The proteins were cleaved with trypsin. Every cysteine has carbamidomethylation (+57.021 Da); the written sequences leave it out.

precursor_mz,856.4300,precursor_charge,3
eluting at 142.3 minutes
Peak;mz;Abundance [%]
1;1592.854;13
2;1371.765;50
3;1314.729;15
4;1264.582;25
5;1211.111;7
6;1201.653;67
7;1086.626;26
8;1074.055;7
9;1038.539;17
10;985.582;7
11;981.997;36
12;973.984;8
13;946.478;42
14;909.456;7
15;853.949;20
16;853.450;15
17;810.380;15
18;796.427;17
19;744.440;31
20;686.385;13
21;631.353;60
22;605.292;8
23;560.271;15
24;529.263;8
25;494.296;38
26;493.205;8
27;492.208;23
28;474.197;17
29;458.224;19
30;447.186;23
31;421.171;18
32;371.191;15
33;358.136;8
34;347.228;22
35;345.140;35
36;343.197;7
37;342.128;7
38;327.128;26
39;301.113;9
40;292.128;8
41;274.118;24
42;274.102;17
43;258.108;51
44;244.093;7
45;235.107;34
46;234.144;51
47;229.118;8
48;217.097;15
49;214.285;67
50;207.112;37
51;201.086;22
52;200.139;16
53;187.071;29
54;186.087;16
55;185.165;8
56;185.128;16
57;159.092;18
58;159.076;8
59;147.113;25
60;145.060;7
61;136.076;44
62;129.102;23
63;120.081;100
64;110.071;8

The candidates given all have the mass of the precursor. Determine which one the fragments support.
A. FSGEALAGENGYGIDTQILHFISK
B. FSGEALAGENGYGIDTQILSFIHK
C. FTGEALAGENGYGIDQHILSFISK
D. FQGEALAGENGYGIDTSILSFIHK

The peptide is FSGEALAGENGYGIDTQILHFISK (A).

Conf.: 0.99
Fragment annotation:
- y1 +K, 147.113
- y2 +S, 234.144
- y3 +I, 347.228
- y4 +F, 494.296
- y5 +H, 631.353
- y6 +L, 744.440
- y8 +QI, 985.582
- y9 +T, 1086.626
- y10 +D, 1201.653
- y11 +I, 1314.729
- y12 +G, 1371.765
- y12++, 686.385
- y14++ +GY, 796.427
- y15++ +N, 853.450
- y17++ +GE, 946.478
- y18++ +A, 981.997
- y19++ +L, 1038.539
- y20++ +A, 1074.055
- b2 +FS, 235.107
- b3 +G, 292.128
- b4 +E, 421.171
- b5 +A, 492.208
- b6 +L, 605.292
- y1-H2O, 129.102
- y16-NH3++, 909.456
- b2-H2O, 217.097
- b3-H2O, 274.118
- b5-H2O, 474.197
- a2, 207.112
- internal SG, 145.060
- internal GE-CO, 159.076
- internal AL, 185.128
- internal GE, 187.071
- internal EA, 201.086
- internal ID, 229.118
- internal EN, 244.093
- internal GEA, 258.108
- internal SGE, 274.102
- internal GEN, 301.113
- internal DTQ-H2O, 327.128
- internal TQI, 343.197
- internal DTQ, 345.140
- internal GENG, 358.136
- internal GEAL, 371.191
- internal IDTQ, 458.224
- H immonium, 110.071
- F immonium, 120.081
- Y immonium, 136.076
- y15++ M+1, 853.949